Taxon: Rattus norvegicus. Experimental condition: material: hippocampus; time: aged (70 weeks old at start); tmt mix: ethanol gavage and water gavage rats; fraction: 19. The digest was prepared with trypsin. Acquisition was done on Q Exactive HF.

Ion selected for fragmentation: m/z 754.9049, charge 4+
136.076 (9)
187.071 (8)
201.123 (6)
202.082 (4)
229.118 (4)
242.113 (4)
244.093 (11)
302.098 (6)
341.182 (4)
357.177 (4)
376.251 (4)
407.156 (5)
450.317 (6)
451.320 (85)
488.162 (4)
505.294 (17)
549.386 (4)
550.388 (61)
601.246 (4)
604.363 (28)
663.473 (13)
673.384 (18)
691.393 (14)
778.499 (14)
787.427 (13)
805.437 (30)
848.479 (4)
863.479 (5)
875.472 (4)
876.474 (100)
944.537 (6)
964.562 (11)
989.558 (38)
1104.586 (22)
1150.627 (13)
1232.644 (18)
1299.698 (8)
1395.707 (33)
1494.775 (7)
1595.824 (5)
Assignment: (tmtpro)-AEVSNAIDQYVTGTIGEGEDLVK(tmtpro)
Match probability: 99%
PTMs: a TMTpro tag on the N-terminus and a TMTpro tag on K23; Chemical formula: C119[13C]14H216N28[15N]4O46; Matched intensity: 93%; Cleavages seen: 18 of 22; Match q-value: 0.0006; Stretches of unproven order: G13-I15, G16-E17, G18-E19
Matched peaks:
b6 876.474
y1 451.320
y2 550.388
b7 989.558
b10 1395.707
b5 805.437
b3 604.363
b8 1104.586
b4-H2O 673.384
b9 1232.644
b2 505.294
b4 691.393
y4 778.499
y8 1150.627
b5-H2O 787.427
y3 663.473
y6 964.562
int(DQ) 244.093
imm Y 136.076
int(GE) 187.071
b11 1494.775
int(VT) 201.123
int(GED) 302.098
int(DQY) 407.156
b12 1595.824
int(IDQ) 357.177
a6 848.479
b1 376.251
int(EV) 229.118
int(SN) 202.082